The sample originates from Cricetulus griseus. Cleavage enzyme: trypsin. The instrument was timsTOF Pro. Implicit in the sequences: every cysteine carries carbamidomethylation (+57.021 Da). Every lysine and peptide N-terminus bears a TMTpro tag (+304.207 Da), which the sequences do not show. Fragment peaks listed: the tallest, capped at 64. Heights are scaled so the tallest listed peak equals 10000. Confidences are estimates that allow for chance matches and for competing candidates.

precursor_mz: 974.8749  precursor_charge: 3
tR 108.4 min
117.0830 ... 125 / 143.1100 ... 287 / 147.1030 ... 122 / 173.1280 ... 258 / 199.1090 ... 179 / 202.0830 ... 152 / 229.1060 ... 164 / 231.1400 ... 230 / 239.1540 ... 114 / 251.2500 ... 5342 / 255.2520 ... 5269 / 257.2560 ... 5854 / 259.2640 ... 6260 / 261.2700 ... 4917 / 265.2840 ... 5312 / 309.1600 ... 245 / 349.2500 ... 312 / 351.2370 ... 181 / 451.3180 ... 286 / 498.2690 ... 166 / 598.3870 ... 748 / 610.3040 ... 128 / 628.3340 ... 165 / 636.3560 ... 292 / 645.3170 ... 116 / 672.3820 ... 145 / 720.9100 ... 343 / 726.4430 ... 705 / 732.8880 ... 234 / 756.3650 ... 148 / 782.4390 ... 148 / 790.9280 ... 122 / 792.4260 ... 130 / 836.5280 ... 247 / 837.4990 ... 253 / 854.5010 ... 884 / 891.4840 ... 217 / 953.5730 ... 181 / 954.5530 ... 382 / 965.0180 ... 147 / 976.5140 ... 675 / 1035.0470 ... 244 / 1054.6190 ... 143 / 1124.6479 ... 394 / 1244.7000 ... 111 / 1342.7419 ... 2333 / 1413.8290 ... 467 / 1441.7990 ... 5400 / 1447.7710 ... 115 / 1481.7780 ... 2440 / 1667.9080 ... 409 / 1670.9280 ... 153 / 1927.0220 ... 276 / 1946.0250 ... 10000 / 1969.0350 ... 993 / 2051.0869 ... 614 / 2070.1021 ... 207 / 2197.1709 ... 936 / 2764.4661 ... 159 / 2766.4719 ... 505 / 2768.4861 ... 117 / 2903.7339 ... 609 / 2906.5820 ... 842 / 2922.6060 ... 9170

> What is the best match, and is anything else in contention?
EKEEFAVPENSTVQQFK
Assignment confidence: 99%

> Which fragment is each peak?
y1 451.3180, y2 598.3870, b5^2 636.3560, y3 726.4430, y10-NH3^2 732.8880, y11^2 790.9280, y4 854.5010, b10^2 891.4840, y5 953.5730, b12-H2O^2 976.5140, b13^2 1035.0470, y6 1054.6190, b4 1124.6479, b6 1342.7419, b7 1441.7990, y10 1481.7780, b9 1667.9080, b13-H2O 2051.0869, b14 2197.1709, prec 2922.6060

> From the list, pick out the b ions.
b4, b5, b6, b7, b9, b10, b13 and b14.

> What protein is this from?
Ubiquilin-2 isoform X2 (Ubqln2, A0A9J7GK18), residues 43 to 59 (shared; other genes: 1).